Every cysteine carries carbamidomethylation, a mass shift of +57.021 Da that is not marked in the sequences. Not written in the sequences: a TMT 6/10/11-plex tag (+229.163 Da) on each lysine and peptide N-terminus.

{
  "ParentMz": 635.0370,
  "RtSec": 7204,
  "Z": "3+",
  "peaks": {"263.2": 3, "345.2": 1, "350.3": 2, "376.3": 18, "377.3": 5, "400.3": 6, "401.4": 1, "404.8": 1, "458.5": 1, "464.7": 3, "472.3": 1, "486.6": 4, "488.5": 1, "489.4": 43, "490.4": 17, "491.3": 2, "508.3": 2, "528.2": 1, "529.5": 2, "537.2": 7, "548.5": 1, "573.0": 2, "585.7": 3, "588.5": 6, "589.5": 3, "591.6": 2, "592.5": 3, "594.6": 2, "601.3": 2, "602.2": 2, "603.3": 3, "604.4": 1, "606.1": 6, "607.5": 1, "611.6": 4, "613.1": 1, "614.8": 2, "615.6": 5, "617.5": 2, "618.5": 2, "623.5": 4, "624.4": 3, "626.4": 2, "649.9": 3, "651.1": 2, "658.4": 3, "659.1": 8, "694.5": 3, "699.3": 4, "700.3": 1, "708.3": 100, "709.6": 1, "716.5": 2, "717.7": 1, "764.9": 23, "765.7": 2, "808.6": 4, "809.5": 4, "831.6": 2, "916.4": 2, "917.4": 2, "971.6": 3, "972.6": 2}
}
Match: AVPPDVYTDQVIK [confident]
Formula: C82[13C]8H145N17[15N]2O25; Calculated monoisotopic mass: 1902.0868 Da; Explained intensity: 67%; Cleavages seen: 7 of 12; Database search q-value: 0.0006; Protein: Integrator complex subunit 8 (INTS8, Q75QN2); Organism: Homo sapiens; Measured neutral mass: 1902.089 Da; Residues the ladder does not order: A1-V2, P3-V6, T8-D9
What each peak is:
376.3,y1
377.3,y1 13C
400.3,b2
401.4,b2 13C
489.4,y2
490.4,y2 13C
588.5,y3
589.5,y3 13C
658.4,b10^2
708.3,b11^2
716.5,y4
717.7,y4 13C
764.9,b12^2
808.6,b6
971.6,b7
972.6,b7 13C

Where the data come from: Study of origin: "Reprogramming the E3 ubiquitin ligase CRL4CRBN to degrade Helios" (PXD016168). Sample source (organism): Homo sapiens. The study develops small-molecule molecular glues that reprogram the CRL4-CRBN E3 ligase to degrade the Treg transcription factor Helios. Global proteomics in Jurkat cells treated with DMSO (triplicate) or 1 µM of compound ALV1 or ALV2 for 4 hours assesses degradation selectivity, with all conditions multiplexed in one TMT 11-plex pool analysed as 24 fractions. Proteins were digested with trypsin. Acquired on Orbitrap Fusion Lumos with CID. Fragment m/z values are accurate only to about 0.5.